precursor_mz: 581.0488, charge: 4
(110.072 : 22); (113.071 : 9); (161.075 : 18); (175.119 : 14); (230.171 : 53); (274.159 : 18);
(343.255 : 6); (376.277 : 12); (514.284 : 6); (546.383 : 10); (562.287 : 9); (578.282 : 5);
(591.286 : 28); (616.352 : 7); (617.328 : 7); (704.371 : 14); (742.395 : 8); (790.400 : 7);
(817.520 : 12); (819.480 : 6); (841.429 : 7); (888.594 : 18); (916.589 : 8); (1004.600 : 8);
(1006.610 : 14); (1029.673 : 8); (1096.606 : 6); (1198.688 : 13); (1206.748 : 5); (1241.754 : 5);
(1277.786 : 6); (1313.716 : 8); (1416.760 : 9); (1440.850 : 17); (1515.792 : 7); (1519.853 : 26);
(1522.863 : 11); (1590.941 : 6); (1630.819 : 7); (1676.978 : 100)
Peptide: [+229.1629]-GM[+15.9949]GSLDAMDK[+229.1629]HLSSQNR
Confidence: 65%
Other possibilities: [+229.1629]-GMGSLDAM[+15.9949]DK[+229.1629]HLSSQNR 35%
Protein's organism: Homo sapiens
Precursor neutral mass: 2320.166 Da
Identified fragments for the first candidate: cleaved tag 230.171; y5 591.286; immonium H 110.072; y1 175.119; y6 704.371; y8 1198.688; b10-CH4SO 1416.760; b6-CH4SO 742.395; y9 1313.716; y11 1515.792; y7 841.429; y12 1630.819; b4-CH4SO 514.284; b4 578.282

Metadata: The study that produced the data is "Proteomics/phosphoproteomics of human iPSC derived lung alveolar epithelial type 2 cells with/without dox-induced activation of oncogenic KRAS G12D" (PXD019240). Origin (species): Homo sapiens. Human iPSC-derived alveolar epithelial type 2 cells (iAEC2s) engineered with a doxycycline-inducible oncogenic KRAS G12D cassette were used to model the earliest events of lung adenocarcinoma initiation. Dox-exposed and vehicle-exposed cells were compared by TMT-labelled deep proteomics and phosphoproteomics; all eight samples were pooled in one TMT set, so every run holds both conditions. Sample conditions: strain: iPSC line with NKX2-1 GFP and SFTPC tdTomato reporters; material: iPSC-derived alveolar epithelial type 2 cells; genotype: doxycycline-inducible KRAS G12D in AAVS1; extract: whole proteome; tmt mix: doxycycline vs vehicle. Cleaved with trypsin. Measurements were performed with Q Exactive HF-X as the instrument. Fragment m/z values are singly charged equivalents where a charge could be assigned, and as recorded otherwise.